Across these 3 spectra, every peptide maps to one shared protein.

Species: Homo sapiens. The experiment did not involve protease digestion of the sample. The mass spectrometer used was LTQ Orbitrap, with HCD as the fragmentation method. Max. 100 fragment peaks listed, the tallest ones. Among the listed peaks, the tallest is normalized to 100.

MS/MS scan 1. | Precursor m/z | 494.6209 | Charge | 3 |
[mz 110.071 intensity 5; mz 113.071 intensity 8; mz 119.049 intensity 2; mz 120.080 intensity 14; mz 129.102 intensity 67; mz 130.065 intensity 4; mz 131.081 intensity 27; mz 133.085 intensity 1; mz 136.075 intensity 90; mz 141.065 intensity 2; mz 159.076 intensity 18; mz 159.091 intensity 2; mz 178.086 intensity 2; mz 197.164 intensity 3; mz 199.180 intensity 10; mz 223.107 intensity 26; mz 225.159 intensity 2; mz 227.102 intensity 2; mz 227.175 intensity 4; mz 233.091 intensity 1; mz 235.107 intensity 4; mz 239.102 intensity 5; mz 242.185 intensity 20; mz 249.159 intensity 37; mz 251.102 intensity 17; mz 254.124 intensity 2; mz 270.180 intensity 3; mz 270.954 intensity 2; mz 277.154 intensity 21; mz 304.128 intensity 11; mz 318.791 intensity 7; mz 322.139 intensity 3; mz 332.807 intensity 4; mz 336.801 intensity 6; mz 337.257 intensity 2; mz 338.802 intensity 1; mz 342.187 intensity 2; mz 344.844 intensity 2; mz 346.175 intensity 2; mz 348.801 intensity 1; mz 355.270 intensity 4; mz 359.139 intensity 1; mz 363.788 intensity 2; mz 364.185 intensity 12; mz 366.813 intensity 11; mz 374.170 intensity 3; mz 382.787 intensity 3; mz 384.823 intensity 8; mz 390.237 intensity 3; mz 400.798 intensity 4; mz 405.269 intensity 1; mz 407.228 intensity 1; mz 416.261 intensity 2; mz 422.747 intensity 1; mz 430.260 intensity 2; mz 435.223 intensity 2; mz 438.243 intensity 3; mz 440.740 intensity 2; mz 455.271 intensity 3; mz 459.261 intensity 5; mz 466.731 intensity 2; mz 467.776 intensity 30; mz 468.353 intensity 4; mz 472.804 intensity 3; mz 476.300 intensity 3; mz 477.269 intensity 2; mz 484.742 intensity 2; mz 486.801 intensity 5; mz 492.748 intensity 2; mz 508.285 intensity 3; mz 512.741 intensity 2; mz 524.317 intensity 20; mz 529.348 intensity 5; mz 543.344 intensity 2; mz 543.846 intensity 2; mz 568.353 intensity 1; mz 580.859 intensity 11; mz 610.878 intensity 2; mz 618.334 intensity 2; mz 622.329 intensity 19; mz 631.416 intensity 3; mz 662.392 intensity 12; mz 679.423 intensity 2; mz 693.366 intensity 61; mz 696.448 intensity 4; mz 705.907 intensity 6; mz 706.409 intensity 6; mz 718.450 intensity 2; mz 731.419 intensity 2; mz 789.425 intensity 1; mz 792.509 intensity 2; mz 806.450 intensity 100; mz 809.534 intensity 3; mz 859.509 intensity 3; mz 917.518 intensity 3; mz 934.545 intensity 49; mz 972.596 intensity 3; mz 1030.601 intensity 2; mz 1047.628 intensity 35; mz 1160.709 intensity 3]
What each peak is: 239.102 y2, 508.285 y4, 622.329 y5, 693.366 y6, 806.450 y7, 934.545 y8, 467.776 y8++, 1047.628 y9, 524.317 y9++, 1160.709 y10, 580.859 y10++, 662.392 y11++, 705.907 y12++, 159.076 b2, 322.139 b3, 435.223 b4, 789.425 y7-NH3, 917.518 y8-NH3, 459.261 y8-NH3++, 1030.601 y9-NH3, 141.065 b2-H2O, 304.128 b3-H2O, 131.081 a2, 407.228 a4, 199.180 int(IL-CO), 223.107 int(SY-CO), 227.175 int(IL), 233.091 int(SY-H2O), 242.185 int(LK), 249.159 int(YI-CO), 251.102 int(SY), 277.154 int(YI), 342.187 int(ANR), 346.175 int(SYI-H2O), 355.270 int(ILK), 364.185 int(SYI), 390.237 int(YIL), 455.271 int(LANR), 468.353 int(ILKL), 477.269 int(SYIL), 136.075 immonium Y, 706.409 y12++ M+1
Best match: ASYILKLANRLYG
Estimated confidence: 99%

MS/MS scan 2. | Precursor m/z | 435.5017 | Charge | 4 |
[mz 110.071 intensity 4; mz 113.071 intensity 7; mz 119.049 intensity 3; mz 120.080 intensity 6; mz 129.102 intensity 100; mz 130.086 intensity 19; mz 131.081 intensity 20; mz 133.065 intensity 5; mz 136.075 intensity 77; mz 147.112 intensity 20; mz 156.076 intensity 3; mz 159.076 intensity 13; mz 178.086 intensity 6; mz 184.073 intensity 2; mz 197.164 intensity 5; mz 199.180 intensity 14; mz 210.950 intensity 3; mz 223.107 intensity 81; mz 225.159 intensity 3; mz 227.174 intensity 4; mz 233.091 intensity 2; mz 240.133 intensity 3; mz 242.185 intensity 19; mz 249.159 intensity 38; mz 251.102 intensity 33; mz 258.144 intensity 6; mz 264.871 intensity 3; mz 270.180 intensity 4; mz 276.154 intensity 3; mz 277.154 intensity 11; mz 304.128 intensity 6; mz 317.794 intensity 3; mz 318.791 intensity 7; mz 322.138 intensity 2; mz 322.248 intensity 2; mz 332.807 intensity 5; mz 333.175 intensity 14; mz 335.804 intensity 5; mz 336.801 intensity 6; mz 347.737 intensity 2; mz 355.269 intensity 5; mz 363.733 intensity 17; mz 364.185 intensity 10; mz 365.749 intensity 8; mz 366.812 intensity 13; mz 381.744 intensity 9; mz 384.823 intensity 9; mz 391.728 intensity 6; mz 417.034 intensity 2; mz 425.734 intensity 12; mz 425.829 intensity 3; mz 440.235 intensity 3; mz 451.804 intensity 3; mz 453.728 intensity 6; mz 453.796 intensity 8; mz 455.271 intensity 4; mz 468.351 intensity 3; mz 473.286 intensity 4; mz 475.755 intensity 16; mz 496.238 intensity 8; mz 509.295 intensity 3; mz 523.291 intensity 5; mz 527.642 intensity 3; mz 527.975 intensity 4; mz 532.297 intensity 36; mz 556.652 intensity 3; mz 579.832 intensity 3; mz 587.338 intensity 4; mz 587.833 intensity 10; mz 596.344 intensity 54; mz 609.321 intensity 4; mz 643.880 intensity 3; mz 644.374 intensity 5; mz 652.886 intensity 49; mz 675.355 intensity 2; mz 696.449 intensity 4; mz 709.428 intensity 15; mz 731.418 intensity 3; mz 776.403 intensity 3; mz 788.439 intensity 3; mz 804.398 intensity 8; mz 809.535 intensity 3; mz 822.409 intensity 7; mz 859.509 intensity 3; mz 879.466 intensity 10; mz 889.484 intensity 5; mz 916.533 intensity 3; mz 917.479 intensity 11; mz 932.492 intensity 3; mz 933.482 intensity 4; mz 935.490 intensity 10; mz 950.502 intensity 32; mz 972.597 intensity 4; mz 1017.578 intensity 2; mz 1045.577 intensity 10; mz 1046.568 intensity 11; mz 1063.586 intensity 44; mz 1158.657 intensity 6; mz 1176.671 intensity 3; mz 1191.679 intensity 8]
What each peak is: 147.112 y1, 276.154 y2, 333.175 y3, 496.238 y4, 609.321 y5, 879.466 y7, 440.235 y7++, 950.502 y8, 475.755 y8++, 1063.586 y9, 532.297 y9++, 1191.679 y10, 596.344 y10++, 652.886 y11++, 709.428 y12++, 473.286 y12+++, 527.642 y13+++, 556.652 y14+++, 159.076 b2, 322.138 b3, 129.102 y1-H2O, 130.086 y1-NH3, 258.144 y2-H2O, 932.492 y8-H2O, 933.482 y8-NH3, 1045.577 y9-H2O, 1046.568 y9-NH3, 523.291 y9-H2O++, 587.338 y10-H2O++, 587.833 y10-NH3++, 643.880 y11-H2O++, 644.374 y11-NH3++, 304.128 b3-H2O, 131.081 a2, 199.180 int(IL-CO), 223.107 int(SY-CO), 227.174 int(IL), 233.091 int(SY-H2O), 242.185 int(LK), 249.159 int(YI-CO), 251.102 int(SY), 277.154 int(YI), 355.269 int(ILK), 364.185 int(SYI), 455.271 int(LANR), 468.351 int(ILKL), 136.075 immonium Y, 527.975 y13+++ M+1
Best match: ASYILKLANRLYGEK
Estimated confidence: 99%

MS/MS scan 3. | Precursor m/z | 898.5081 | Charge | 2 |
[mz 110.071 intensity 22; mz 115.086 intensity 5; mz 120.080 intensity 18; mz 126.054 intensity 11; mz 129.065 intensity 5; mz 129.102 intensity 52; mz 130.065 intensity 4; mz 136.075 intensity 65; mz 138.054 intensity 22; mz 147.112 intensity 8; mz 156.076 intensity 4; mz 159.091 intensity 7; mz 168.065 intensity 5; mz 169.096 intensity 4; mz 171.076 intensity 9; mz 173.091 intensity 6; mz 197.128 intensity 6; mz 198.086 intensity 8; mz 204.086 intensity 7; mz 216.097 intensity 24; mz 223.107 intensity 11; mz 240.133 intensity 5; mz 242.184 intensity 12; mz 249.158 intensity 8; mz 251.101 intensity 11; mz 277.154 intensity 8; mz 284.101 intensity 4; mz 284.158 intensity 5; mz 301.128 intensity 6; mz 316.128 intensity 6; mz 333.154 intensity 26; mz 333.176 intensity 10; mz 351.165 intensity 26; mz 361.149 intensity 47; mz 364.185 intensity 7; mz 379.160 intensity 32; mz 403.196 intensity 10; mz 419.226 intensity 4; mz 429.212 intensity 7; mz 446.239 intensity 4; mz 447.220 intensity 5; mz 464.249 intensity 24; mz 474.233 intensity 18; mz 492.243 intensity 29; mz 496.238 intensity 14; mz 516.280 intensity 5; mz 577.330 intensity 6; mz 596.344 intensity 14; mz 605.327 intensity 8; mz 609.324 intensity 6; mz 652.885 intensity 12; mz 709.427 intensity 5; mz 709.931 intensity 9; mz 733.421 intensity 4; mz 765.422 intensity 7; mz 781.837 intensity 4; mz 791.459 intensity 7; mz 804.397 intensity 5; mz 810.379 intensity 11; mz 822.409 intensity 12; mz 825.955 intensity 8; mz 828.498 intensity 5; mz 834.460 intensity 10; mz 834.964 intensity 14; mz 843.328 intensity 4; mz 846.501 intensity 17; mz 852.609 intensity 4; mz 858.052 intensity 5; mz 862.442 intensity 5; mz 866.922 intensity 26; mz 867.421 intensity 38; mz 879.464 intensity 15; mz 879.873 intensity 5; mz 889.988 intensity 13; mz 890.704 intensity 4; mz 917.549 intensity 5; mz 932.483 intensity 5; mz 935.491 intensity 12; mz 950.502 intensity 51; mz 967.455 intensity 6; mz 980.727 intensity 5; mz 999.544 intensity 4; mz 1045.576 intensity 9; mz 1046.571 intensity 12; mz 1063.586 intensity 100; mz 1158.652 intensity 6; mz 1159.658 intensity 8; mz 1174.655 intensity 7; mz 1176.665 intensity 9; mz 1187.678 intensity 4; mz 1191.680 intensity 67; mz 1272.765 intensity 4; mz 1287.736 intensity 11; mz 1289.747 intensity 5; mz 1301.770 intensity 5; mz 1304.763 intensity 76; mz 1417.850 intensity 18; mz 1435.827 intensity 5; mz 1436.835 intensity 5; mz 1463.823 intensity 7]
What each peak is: 147.112 y1, 333.176 y3, 496.238 y4, 609.324 y5, 765.422 y6, 879.464 y7, 950.502 y8, 1063.586 y9, 1191.680 y10, 596.344 y10++, 1304.763 y11, 652.885 y11++, 1417.850 y12, 709.427 y12++, 129.065 b2, 216.097 b3, 379.160 b4, 492.243 b5, 605.327 b6, 733.421 b7, 846.501 b8, 917.549 b9, 1187.678 b11, 1463.823 b13, 129.102 y1-H2O, 862.442 y7-NH3, 932.483 y8-H2O, 1045.576 y9-H2O, 1174.655 y10-NH3, 1287.736 y11-NH3, 825.955 y14-NH3++, 198.086 b3-H2O, 361.149 b4-H2O, 474.233 b5-H2O, 828.498 b8-H2O, 351.165 a4, 464.249 a5, 577.330 a6, 1435.827 a13, 889.988 parent-NH3++, 223.107 int(SY-CO), 242.184 int(LK), 249.158 int(YI-CO), 251.101 int(SY), 277.154 int(YI), 364.185 int(SYI), 136.075 immonium Y, 1436.835 a13 M+1
Best match: GASYILKLANRLYGEK
Estimated confidence: 99%

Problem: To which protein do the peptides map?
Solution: Leukocyte elastase inhibitor (SERPINB1, P30740).

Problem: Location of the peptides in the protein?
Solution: GASYILKLANRLYGEK (81-96), ASYILKLANRLYG (82-94), ASYILKLANRLYGEK (82-96).

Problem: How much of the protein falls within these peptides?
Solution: Residue count: 16 covered of 379 total (4%).